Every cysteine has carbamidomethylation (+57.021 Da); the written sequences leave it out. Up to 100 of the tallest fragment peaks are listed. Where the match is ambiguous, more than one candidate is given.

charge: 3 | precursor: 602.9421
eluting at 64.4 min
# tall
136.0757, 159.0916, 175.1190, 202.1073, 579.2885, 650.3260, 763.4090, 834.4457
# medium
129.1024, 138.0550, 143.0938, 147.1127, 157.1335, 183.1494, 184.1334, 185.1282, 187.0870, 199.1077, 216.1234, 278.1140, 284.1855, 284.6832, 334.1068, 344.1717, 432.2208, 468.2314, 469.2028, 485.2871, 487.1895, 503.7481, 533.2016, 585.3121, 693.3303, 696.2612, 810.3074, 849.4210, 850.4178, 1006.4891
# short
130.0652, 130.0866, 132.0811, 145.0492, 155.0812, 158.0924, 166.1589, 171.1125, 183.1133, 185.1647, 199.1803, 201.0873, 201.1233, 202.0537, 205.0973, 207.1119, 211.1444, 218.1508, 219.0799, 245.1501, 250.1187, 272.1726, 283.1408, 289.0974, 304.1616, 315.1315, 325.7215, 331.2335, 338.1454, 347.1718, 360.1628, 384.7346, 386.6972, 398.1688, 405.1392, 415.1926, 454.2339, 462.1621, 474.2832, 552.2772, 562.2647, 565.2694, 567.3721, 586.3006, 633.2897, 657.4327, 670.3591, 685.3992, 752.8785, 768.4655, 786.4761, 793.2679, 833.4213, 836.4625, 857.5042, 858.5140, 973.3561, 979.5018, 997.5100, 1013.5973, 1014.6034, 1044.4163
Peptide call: AM[+15.9949]DAGAYNYAIAFQER
Assignment confidence: very high
Mods: oxidation on M2
Molecular formula: C79H115N21O26S
Calculated mass: 1805.8043 Da
Precursor error: +0.1 ppm
Cleavages seen: 14 of 15
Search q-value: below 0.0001
Observed mass: 1805.804 Da
Fragment annotation: 136.0757 [immonium Y], 155.0812 [b2-CH4SO], 157.1335 [AI-CO internal], 158.0924 [y1-NH3], 175.1190 [y1], 185.1282 [AI internal], 219.0799 [b2], 250.1187 [YN-CO internal], 278.1140 [YN internal], 304.1616 [y2], 315.1315 [DAGA internal], 334.1068 [b3], 347.1718 [AFQ internal], 398.1688 [b5-CH4SO], 405.1392 [b4], 415.1926 [y3-NH3], 432.2208 [y3], 462.1621 [b5], 469.2028 [b6-CH4SO], 533.2016 [b6], 562.2647 [y4-NH3], 579.2885 [y4], 650.3260 [y5], 693.3303 [y12-NH3^2], 696.2612 [b7], 763.4090 [y6], 810.3074 [b8], 834.4457 [y7], 979.5018 [y8-H2O], 997.5100 [y8], 1044.4163 [b10]
Probable co-eluting peptide: AHEINQVGVAEAAAILAK [z=3] - 147.1127 [y1], 218.1508 [y2], 331.2335 [y3], 338.1454 [b3], 565.2694 [b5], 657.4327 [y7], 786.4761 [y8], 849.4210 [b8], 857.5042 [y9], 1013.5973 [y11]

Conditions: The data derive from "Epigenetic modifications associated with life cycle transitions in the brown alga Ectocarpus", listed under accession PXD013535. Sample organism: Ectocarpus siliculosus. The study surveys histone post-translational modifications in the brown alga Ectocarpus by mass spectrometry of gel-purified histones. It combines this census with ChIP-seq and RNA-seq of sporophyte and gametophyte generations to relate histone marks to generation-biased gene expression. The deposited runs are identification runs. Experimental condition: strain: Ec32; material: histones from isolated nuclei; extract: acid-extracted histones, SDS-PAGE gel band, protease digest. Protease: trypsin. The instrument in this experiment was Q Exactive HF-X; ions were fragmented by HCD.